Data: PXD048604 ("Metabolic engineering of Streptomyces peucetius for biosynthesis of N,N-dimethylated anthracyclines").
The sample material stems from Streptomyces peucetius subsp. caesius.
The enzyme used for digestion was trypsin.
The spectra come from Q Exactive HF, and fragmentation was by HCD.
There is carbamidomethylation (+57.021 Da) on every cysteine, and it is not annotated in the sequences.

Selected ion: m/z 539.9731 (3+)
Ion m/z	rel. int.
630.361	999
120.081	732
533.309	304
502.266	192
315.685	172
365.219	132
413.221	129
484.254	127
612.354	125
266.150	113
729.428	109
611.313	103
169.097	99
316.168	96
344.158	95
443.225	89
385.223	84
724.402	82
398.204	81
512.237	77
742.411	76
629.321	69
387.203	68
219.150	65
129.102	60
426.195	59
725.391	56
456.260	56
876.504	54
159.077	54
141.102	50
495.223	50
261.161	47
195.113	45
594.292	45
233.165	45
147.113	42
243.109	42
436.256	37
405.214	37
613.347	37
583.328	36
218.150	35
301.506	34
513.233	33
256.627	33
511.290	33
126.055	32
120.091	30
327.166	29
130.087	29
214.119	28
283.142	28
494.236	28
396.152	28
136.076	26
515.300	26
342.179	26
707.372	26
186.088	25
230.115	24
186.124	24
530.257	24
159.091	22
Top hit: TGANVSVLFVPPAFAK - confident
Elemental formula: C77H120N18O20
Calculated mass: 1616.8926 Da
Backbone bonds with an ion: 14 of 15
Protein: Succinate--CoA ligase [ADP-forming] subunit alpha (sucD, A0ABY6IDA1)
Precursor neutral mass: 1616.897 Da
What each peak is:
y1	147.113
y2	218.150
y3	365.219
y4	436.256
y5	533.309
y6	630.361
y6^2	315.685
y7	729.428
y8	876.504
b2	159.077
b3	230.115
b4	344.158
b5	443.225
b6	530.257
b7	629.321
b8	742.411
y1-H2O	129.102
y1-NH3	130.087
b5-NH3	426.195
b6-NH3	513.233
b7-H2O	611.313
b8-H2O	724.402
b8-NH3	725.391
a6	502.266
int(PA-CO)	141.102
int(PA)	169.097
int(AN)	186.088
int(NV-CO)	186.124
int(PP)	195.113
int(NV)	214.119
int(LF-CO)	233.165
int(GAN)	243.109
int(LF)	261.161
int(PPA)	266.150
int(PAF)	316.168
int(GANV)	342.179
int(PAFA)	387.203
int(PPAF)	413.221
int(PPAFA)	484.254
Imm-F	120.081